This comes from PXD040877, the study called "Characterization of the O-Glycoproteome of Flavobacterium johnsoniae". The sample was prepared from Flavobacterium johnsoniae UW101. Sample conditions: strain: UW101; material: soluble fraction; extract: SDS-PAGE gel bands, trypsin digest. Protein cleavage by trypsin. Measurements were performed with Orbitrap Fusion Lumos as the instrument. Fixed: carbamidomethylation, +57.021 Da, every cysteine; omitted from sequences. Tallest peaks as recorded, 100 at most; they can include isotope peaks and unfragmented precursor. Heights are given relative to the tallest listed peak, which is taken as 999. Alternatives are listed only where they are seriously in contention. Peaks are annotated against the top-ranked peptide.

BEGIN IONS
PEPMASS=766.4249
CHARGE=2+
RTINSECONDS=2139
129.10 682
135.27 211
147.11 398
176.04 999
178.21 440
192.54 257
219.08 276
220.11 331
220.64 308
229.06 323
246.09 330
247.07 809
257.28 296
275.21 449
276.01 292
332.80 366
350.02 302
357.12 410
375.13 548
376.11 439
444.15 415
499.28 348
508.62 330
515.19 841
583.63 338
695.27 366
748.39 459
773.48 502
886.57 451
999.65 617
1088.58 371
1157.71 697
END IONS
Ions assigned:
mz,ion
147.11,y1
275.21,y2
773.48,y7
886.57,y8
999.65,y9
176.04,b1
247.07,b2
375.13,b3
129.10,y1-H2O
229.06,b2-H2O
357.12,b3-H2O
444.15,b4-H2O
515.19,b5-H2O
219.08,a2
Rank 1: (fo)-M(ox)AQSALLNASILKK
P(correct): 90%
Intensity explained: 54% | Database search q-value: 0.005 | Protein match: Succinate dehydrogenase (Or fumarate reductase) cytochrome b subunit, b558 family (Fjoh_0677, A5FM53) | Position in protein: 1-14 | Species: Flavobacterium johnsoniae | Observed mass: 1530.835 Da | Stretches of unproven order: S4-A5, N8-L12